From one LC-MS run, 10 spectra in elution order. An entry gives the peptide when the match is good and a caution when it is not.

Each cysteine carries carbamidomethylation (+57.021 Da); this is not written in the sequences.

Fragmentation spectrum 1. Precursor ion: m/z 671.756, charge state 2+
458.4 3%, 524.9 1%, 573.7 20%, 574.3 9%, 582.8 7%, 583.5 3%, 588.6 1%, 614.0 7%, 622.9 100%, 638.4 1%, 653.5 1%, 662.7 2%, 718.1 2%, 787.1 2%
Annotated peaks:
* 458.4 = y4
* 622.9 = parent-H3PO4++
* 787.1 = b6-H3PO4
Proposed sequence: S(+79.97)RS(+79.97)RAS(+79.97)PVSR
Confidence: toss-up
Alternative assignments: S(+79.97)RSRAS(+79.97)PVS(+79.97)R [long shot]
Measured neutral mass: 1341.497 Da

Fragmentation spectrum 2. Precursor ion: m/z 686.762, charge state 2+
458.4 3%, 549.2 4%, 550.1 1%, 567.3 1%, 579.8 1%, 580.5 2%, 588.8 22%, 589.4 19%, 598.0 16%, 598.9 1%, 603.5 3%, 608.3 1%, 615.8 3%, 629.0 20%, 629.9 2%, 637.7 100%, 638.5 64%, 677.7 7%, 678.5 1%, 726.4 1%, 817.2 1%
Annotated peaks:
* 458.4 = y4
* 549.2 = b4-H3PO4
* 550.1 = b4-H3PO4 isotope
* 603.5 = y9++
* 629.0 = b4-H2O
* 629.9 = b4-H2O isotope
* 637.7 = parent-H3PO4++
* 677.7 = parent-H2O++
* 817.2 = b6-H3PO4
Proposed sequence: S(+79.97)RS(+79.97)RTS(+79.97)PVSR
Confidence: toss-up
Alternative assignments: S(+79.97)RSRT(+79.97)S(+79.97)PVSR [long shot]
Measured neutral mass: 1371.509 Da

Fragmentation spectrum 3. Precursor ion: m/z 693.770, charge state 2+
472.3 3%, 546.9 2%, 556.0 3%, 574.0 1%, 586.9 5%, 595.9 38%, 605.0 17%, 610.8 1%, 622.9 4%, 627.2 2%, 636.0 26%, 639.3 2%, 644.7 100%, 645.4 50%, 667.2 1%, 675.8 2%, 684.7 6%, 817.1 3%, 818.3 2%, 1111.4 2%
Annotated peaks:
* 472.3 = y4
* 644.7 = parent-H3PO4++
* 684.7 = parent-H2O++
* 817.1 = b6-H3PO4
* 818.3 = b6-H3PO4 isotope
* 1111.4 = b8
Proposed sequence: S(+79.97)RS(+79.97)RTS(+79.97)PVTR
Confidence: toss-up
Alternative assignments: S(+79.97)RSRT(+79.97)S(+79.97)PVTR [long shot]; SRS(+79.97)RT(+79.97)S(+79.97)PVTR [long shot]
Measured neutral mass: 1385.525 Da

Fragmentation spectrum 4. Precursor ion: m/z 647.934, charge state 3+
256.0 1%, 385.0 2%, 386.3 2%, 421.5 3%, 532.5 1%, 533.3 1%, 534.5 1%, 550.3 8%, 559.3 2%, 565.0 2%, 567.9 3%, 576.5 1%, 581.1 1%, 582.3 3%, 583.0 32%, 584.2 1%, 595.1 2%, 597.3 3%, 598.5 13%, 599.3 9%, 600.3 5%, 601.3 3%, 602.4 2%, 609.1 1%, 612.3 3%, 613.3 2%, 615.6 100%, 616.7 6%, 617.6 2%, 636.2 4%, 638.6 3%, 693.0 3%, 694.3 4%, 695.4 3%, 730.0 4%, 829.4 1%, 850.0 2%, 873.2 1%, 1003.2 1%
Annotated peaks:
* 421.5 = b8-H3PO4++
* 582.3 = b10++
* 597.3 = b5
* 612.3 = y6
* 615.6 = parent-H3PO4+++
* 730.0 = b13-H3PO4++
Proposed sequence: RVS(+79.97)SSRSVS(+79.97)GS(+79.97)PEPAAK
Confidence: long shot
Alternative assignments: RVSS(+79.97)SRSVS(+79.97)GS(+79.97)PEPAAK [long shot]; RVSSS(+79.97)RSVS(+79.97)GS(+79.97)PEPAAK [long shot]; RVSSSRS(+79.97)VS(+79.97)GS(+79.97)PEPAAK [long shot]
Measured neutral mass: 1940.780 Da

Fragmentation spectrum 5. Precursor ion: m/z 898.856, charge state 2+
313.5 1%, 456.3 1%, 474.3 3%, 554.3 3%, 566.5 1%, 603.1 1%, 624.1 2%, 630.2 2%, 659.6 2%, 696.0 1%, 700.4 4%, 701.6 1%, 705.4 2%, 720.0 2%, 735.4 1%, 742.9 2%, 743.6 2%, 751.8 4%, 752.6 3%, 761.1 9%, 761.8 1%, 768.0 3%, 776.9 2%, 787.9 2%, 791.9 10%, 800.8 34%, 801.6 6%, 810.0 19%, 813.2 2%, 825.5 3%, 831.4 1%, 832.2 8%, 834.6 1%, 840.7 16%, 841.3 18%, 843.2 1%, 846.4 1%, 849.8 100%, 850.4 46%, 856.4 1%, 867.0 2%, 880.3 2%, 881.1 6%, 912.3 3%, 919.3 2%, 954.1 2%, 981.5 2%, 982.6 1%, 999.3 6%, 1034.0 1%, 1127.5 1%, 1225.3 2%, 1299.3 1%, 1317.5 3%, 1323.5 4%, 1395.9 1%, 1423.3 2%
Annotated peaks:
* 474.3 = y4
* 700.4 = y6
* 701.6 = y6 isotope
* 742.9 = y12++
* 776.9 = b13-H3PO4++
* 825.5 = b6-H2O
* 832.2 = b7-H3PO4
* 849.8 = parent-H3PO4++
* 856.4 = y8-H3PO4
* 912.3 = b7-H2O
* 999.3 = b8-H3PO4
* 1317.5 = y11
* 1323.5 = b10
Proposed sequence: RRS(+79.97)PS(+79.97)VSS(+79.97)PEPTEK
Confidence: likely
Alternative assignments: RRS(+79.97)PSVS(+79.97)S(+79.97)PEPTEK [long shot]
Organism: Mus musculus
Measured neutral mass: 1795.697 Da

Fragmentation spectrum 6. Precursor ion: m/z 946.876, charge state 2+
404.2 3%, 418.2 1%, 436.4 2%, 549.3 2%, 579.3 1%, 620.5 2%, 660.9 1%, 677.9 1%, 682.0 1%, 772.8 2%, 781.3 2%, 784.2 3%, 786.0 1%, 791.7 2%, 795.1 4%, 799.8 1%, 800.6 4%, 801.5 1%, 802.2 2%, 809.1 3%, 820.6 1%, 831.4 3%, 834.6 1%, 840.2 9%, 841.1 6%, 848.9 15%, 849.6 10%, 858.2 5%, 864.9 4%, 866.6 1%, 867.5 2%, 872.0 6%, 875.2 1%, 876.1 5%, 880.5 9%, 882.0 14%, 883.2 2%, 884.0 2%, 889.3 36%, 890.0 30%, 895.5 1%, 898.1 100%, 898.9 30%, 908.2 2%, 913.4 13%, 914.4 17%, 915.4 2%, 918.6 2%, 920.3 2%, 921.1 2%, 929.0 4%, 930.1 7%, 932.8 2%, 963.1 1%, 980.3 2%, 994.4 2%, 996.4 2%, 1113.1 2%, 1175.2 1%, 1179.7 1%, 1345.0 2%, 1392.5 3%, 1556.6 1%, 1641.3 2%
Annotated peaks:
* 549.3 = y5
* 620.5 = y6
* 781.3 = b6-H2O
* 890.0 = y15++
* 898.1 = parent-H3PO4++
* 913.4 = y9
* 996.4 = y10-H3PO4
Proposed sequence: NHS(+79.97)GS(+79.97)RT(+79.97)PPVALSSSR
Confidence: likely
Measured neutral mass: 1891.737 Da

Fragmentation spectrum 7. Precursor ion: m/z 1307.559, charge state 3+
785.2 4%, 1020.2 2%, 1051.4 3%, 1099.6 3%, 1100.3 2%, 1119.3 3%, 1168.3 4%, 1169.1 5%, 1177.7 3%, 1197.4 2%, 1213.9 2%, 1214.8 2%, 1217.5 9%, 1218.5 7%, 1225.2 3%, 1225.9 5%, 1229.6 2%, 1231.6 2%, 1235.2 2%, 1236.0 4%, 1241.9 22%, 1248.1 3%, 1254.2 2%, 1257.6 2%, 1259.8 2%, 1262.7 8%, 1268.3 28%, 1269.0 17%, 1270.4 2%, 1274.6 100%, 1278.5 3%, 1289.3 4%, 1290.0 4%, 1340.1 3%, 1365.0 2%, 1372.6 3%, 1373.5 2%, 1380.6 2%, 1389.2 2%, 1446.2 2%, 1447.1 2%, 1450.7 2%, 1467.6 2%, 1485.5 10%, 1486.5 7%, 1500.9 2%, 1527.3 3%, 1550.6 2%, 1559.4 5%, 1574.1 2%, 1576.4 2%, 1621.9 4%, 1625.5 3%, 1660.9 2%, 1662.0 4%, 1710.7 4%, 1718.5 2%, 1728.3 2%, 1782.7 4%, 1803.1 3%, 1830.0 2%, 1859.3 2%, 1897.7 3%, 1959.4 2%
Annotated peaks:
* 785.2 = b8
* 1168.3 = y21-H3PO4++
* 1197.4 = y10
* 1217.5 = y21++
* 1269.0 = b24-H2O++
* 1274.6 = parent-H3PO4+++
* 1289.3 = y23-H3PO4++
* 1340.1 = y24-H3PO4++
* 1372.6 = b13
* 1373.5 = b13 isotope
* 1467.6 = b14-H2O
* 1485.5 = b14
* 1486.5 = b14 isotope
* 1782.7 = b17
* 1803.1 = y32++
Proposed sequence: GKQADVADQQTTELPAENGETENQS(+79.97)PAS(+79.97)EEEKEAK at M+2
Confidence: toss-up
Alternative assignments: GKQADVADQQTTELPAENGET(+79.97)ENQSPAS(+79.97)EEEKEAK at M+2 [long shot]; GKQADVADQQTTELPAEN(+0.98)GETENQS(+79.97)PAS(+79.97)EEEKEAK at M+1 [long shot]
Measured neutral mass: 3919.655 Da (M+2 peak)

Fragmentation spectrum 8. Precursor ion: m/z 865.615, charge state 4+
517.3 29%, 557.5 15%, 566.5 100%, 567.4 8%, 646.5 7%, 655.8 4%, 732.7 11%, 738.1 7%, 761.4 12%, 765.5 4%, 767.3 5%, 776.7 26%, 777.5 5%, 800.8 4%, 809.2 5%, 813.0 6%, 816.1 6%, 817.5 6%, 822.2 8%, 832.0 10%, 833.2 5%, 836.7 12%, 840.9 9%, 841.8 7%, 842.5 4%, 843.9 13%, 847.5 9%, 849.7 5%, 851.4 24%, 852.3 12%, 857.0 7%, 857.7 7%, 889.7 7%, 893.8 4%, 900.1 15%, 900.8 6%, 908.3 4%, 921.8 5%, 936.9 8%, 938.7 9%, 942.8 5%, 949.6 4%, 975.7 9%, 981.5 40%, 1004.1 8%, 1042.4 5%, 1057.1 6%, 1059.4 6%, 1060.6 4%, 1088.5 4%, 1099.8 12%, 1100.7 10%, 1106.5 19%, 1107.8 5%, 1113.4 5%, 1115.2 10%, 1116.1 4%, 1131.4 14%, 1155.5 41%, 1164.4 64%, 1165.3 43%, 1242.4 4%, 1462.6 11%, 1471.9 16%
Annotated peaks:
* 517.3 = y5
* 566.5 = y11++
* 761.4 = y7
* 767.3 = b7
* 776.7 = b21-H3PO4+++ or b20+++
* 836.7 = y15++
* 840.9 = parent-H3PO4++++
* 843.9 = b15++
* 900.1 = b24+++
* 938.7 = b9 or b25+++
* 1099.8 = b19++
* 1113.4 = y11-H2O
* 1131.4 = y11
* 1155.5 = b20-H2O++
* 1164.4 = b21-H3PO4++ or b20++
* 1462.6 = b26-H2O++
* 1471.9 = b26++
Proposed sequence: ERPLGLTNGAHYS(+79.97)PLTS(+79.97)DEEPGSEDEPSSAR at M+1
Confidence: toss-up
Alternative assignments: ERPLGLTN(+0.98)GAHYS(+79.97)PLTS(+79.97)DEEPGSEDEPSSAR [long shot]; ERPLGLTNGAHYS(+79.97)PLT(+79.97)SDEEPGSEDEPSSAR at M+1 [long shot]
Measured neutral mass: 3458.431 Da (M+1 peak)

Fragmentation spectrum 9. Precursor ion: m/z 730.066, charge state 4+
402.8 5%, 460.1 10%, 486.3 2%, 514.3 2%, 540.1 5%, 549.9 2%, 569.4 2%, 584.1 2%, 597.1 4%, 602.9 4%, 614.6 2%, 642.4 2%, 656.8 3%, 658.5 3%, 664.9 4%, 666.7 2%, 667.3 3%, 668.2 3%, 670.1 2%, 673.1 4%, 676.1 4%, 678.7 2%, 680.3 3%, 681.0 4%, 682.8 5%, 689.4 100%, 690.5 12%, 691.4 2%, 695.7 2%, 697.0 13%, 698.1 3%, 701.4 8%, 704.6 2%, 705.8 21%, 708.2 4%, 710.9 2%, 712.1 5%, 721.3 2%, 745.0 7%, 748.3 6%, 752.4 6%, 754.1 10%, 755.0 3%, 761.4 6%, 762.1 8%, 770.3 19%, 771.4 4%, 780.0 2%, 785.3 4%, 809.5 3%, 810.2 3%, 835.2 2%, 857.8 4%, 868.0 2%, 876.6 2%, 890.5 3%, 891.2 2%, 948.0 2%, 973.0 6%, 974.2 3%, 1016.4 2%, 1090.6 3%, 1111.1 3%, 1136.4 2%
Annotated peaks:
* 460.1 = y13+++
* 514.3 = y4
* 656.8 = b12-H3PO4++
* 689.4 = y13++
* 697.0 = b12-H2O++
* 721.3 = b13-H3PO4++
* 754.1 = y14++
* 762.1 = b13-NH3++
* 770.3 = b13++ or b6-H2O
* 890.5 = b17-H3PO4++
Proposed sequence: S(+79.97)CSMELHGEGNQEPGSPAVFAHPLER at M+1
Confidence: toss-up
Alternative assignments: SCS(+79.97)MELHGEGNQEPGSPAVFAHPLER at M+1 [toss-up]
Organism: Mus musculus
Measured neutral mass: 2916.235 Da (M+1 peak)

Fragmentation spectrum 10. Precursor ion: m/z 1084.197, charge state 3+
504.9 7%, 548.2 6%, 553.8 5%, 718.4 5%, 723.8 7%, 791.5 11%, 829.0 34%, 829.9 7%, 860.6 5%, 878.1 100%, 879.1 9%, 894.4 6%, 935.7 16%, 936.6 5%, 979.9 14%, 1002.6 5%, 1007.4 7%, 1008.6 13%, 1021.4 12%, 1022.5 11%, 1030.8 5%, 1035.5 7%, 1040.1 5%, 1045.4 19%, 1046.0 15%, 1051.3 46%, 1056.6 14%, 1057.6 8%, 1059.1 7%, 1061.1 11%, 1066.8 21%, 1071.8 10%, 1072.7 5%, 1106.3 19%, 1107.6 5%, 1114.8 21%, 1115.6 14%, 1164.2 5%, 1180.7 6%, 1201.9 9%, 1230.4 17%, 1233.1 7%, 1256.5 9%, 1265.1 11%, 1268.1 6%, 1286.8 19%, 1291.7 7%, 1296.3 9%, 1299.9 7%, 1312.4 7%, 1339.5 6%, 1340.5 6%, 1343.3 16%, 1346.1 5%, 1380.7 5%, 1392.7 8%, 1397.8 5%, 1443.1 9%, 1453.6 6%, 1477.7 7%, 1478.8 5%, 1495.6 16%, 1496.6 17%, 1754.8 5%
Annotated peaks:
* 548.2 = b5-NH3
* 553.8 = y9++
* 791.5 = b7
* 829.0 = y15-H3PO4++ or y14++
* 878.1 = y15++
* 894.4 = y7
* 935.7 = y16++
* 1008.6 = y9-H3PO4 or y26+++
* 1021.4 = b9
* 1051.3 = parent-H3PO4+++
* 1066.8 = y18++
* 1106.3 = y9
* 1114.8 = y19++
* 1230.4 = y21++
* 1256.5 = b22++
* 1286.8 = y22++
* 1339.5 = b24-H3PO4++
* 1343.3 = y23++
* 1380.7 = b12
* 1392.7 = y24++
* 1443.1 = y25++
* 1477.7 = b13-H2O
* 1478.8 = b13-H2O isotope
* 1495.6 = b13
* 1496.6 = b13 isotope
* 1754.8 = y15
Proposed sequence: INHTVILDDPFDDPPDLLIPDRS(+79.97)PEPTK at M+1
Confidence: very likely
Monoisotopic mass: 3248.5642 Da
Organism: Mus musculus
Measured neutral mass: 3249.569 Da (M+1 peak)
Order taken from the database: I1-H3, F11-D12, P14-I19, P20-D21, S23-K28

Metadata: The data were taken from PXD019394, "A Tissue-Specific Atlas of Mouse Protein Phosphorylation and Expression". Source organism: Mus musculus. Protease used: trypsin. The instrument was LTQ Orbitrap, and the fragmentation method was CID. Fragment tolerance: 0.5 m/z.